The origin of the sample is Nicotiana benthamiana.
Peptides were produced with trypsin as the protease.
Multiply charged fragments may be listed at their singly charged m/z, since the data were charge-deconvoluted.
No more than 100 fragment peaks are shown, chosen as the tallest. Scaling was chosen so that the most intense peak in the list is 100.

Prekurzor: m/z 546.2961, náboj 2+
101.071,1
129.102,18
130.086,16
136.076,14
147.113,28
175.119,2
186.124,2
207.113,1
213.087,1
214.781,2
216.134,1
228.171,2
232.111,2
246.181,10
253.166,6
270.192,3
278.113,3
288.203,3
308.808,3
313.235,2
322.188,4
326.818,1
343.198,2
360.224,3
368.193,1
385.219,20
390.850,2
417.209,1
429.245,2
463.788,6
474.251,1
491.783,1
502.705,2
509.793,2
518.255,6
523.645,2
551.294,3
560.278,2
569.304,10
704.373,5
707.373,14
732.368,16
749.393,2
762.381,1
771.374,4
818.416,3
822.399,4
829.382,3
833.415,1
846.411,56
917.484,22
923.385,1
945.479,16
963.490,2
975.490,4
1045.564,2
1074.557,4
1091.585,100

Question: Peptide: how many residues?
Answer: 9 residues long.

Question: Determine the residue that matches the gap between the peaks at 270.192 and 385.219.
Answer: The separation is 115.027, consistent with aspartate (D) at residue mass 115.027.

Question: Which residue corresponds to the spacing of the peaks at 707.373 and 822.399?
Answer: Gap: 115.026 | Match: aspartate (D) | Residue mass: 115.027

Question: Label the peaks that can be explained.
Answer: 147.11 is y(1), 246.18 is y(2), 360.22 is y(3), 707.37 is y(6), 822.40 is y(7), 270.19 is b(2), 385.22 is b(3), 569.30 is b(5), 732.37 is b(6), 846.41 is b(7), 945.48 is b(8), 129.10 is y(1)-H2O, 130.09 is y(1)-NH3, 228.17 is y(2)-H2O, 343.20 is y(3)-NH3, 253.17 is b(2)-NH3, 368.19 is b(3)-NH3, 551.29 is b(5)-H2O, 829.38 is b(7)-NH3, 704.37 is a(6), 818.42 is a(7), 917.48 is a(8), 1091.59 is prec, 213.09 is internal DP, 278.11 is internal YN, 136.08 is Imm-Y

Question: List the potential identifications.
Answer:
1. IRDPSYNVK, probability 99%

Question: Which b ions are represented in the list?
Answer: b2, b3, b5, b6, b7 and b8.

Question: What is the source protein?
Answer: Phosphoenolpyruvate carboxylase (LOC104242254, A0A1U7Y8K8, Nicotiana sylvestris), residues 905 to 913; the same sequence is also encoded elsewhere (other genes: 1).

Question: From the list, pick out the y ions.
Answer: y1, y2, y3, y6 and y7.